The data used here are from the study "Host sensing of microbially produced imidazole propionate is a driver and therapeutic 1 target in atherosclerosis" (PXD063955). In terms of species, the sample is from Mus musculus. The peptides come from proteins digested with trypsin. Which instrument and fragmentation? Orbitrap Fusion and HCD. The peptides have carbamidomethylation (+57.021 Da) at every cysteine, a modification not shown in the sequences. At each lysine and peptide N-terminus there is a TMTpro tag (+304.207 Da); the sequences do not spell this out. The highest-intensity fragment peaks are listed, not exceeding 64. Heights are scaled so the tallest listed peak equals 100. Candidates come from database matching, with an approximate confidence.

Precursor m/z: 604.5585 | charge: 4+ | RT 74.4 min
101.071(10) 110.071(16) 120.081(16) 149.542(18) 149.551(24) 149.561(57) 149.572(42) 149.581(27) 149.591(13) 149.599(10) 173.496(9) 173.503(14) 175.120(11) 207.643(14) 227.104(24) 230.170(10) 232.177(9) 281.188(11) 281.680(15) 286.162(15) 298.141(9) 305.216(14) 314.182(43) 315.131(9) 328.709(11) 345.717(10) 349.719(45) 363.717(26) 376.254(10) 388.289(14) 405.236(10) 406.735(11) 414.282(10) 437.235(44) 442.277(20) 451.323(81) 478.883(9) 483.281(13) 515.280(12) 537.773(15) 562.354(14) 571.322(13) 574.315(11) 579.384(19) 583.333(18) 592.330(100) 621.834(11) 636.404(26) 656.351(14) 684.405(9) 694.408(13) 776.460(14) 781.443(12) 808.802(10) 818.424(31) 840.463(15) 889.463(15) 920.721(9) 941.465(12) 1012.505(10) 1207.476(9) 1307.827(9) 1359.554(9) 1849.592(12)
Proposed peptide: ASEPEAQGEVTACSDQK
Reliability: fairly high
Runners-up: none close
Modified residues: only the fixed ones
Chemical formula: C87[13C]14H165N23[15N]4O38S
Precursor error: +7.0 ppm
Bonds covered: 10 of 16
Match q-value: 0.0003
Protein: ATP-dependent RNA helicase DDX24 (Ddx24, Q9ESV0)
Residues: 122-138
Species: Mus musculus
Observed mass: 2414.205 Da
Stretches of unproven order: S2-E3, P4-E5, Q7-T11
Annotated peaks: y1 +K = 451.32, y2 +Q = 579.38, y3 +D = 694.41, y4 +S = 781.44, y5 +C = 941.47, y6 +A = 1012.51, b1 +A = 376.25, b3 +SE = 592.33, b5 +PE = 818.42, b6 +A = 889.46, y2-NH3 = 562.35, y2-NH3++ = 281.68, b3-H2O = 574.32, int PEA = 298.14, int QGE = 315.13, imm. Q = 101.07, tag ion = 305.22